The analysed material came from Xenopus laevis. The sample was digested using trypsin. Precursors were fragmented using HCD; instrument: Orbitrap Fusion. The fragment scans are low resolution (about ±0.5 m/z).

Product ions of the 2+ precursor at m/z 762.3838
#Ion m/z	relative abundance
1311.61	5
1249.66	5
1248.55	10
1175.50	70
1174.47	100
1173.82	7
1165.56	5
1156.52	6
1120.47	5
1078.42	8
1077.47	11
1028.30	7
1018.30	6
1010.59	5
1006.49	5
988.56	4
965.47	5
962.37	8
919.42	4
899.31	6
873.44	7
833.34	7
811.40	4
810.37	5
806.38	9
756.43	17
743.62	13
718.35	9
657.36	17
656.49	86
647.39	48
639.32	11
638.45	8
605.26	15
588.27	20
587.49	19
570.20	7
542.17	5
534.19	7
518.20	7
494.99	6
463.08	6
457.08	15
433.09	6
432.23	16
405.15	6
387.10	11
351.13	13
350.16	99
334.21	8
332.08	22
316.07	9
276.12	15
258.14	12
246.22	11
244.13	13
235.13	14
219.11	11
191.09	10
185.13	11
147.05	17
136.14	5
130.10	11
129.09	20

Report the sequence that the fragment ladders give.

For precursor m/z 762.3838 and charge 2+: neutral mass 1522.753 Da.

y series, C-terminal end first, starting from the mass of water plus a proton (19.018):
y1 147.05: +128.03 = K/Q
y2 276.12: +129.07 = E
y3 405.15: +129.03 = E
y4 518.20: +113.05 = L/I
y5 605.26: +87.06 = S
y6 718.35: +113.09 = L/I
y7 833.34: +114.99 = D
y8 962.37: +129.03 = E
y9 1077.47: +115.10 = D
y10 1174.47: +97.00 = P
y11 1311.61: +137.14 = H
Intact peptide (MH+) less the final y ion: 212.15 = possibly D + P, or L/I + V

b ions: N-terminus first, starting mass one proton (1.007):
b(n) 350.16: +349.15 = possibly W + Y
b(n) 806.38: +456.22 = a stretch that the mass alone does not identify
b(n) 919.42: +113.04 = L/I
b(n) 1006.49: +87.07 = S
b(n) 1248.55: +242.06 = possibly E + L/I, or K/Q + N
Gap between the last b ion and the whole peptide (MH+, less water): 257.20 = possibly A + W, or E + K/Q, or R + T

These singly charged ions give only part of the sequence: <212.15>HPDEDLSLEE(K/Q). L stands for leucine or isoleucine, which have the same mass.

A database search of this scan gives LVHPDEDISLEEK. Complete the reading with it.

LV accounts for the 212.15 gap (calc. 212.152).
Total: 1522.752 Da calculated, 1522.753 Da from the precursor.

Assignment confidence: 99%
Fragment ions: 129.09 [y1-H2O]; 147.05 [y1]; 185.13 [a2]; 258.14 [y2-H2O]; 276.12 [y2]; 332.08 [b3-H2O]; 350.16 [b3]; 351.13 [b3 iso1]; 387.10 [y3-H2O]; 405.15 [y3]; 518.20 [y4]; 534.19 [a5]; 588.27 [y5-NH3 or y10^2]; 605.26 [y5]; 647.39 [y11-H2O^2]; 656.49 [y11^2]; 718.35 [y6]; 806.38 [b7]; 833.34 [y7]; 919.42 [b8]; 962.37 [y8]; 988.56 [b9-H2O]; 1006.49 [b9]; 1077.47 [y9]; 1078.42 [y9 iso1]; 1156.52 [y10-H2O]; 1174.47 [y10]; 1175.50 [y10 iso1]; 1248.55 [b11]; 1249.66 [b11 iso1]; 1311.61 [y11]